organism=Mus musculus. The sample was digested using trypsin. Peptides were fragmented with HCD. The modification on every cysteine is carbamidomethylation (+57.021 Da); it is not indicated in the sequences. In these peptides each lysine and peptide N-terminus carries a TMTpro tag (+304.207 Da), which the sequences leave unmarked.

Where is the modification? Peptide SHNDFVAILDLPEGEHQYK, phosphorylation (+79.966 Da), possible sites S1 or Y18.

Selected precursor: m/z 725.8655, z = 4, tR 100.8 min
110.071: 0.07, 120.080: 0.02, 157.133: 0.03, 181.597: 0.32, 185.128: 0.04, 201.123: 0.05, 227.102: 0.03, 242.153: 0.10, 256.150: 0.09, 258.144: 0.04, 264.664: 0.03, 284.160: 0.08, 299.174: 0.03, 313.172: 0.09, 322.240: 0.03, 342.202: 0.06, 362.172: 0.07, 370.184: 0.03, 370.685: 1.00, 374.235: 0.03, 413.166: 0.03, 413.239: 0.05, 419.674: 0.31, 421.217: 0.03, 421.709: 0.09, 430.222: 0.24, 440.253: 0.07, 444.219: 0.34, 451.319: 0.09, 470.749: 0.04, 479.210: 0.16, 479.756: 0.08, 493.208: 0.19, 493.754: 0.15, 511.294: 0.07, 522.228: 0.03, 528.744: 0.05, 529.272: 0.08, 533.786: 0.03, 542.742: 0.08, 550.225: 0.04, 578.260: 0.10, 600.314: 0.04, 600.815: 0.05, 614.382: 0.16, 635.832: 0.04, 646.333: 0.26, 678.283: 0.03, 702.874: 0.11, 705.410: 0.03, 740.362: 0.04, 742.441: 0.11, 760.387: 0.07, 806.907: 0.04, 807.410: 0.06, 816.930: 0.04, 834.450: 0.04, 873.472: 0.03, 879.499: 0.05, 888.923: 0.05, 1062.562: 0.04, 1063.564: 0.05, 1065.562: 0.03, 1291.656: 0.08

The modification is located at S1, i.e. S(ph)HNDFVAILDLPEGEHQYK. Supporting ion data: b4^2+ at 419.674, b5^2+ at 493.208 and y8^2+ at 646.333. Fit: S1, not Y18.

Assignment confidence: 99%
Ions assigned:
y1 451.319
y2 614.382
y3 742.441
y4 879.499
y4^2+ 440.253
y6 1065.562
y8 1291.656
y8^2+ 646.333
y9^2+ 702.874
y10^2+ 760.387
y11^2+ 816.930
y12^2+ 873.472
b4^2+ 419.674
b5^2+ 493.208
b6^2+ 542.742
b7^2+ 578.260
b2-H3PO4 511.294
b2-H3PO4^2+ 256.150
b3-H3PO4^2+ 313.172
b4-H3PO4 740.362
b4-H3PO4^2+ 370.685
b6-H3PO4^2+ 493.754
b7-H3PO4^2+ 529.272
a1 444.219
AI-CO internal 157.133
AI internal 185.128
PE internal 227.102
ILD internal 342.202
DFV internal 362.172
PEGE internal 413.166
AILD internal 413.239
PEGEH internal 550.225
PEGEHQ internal 678.283
imm(H) 110.071
imm(F) 120.080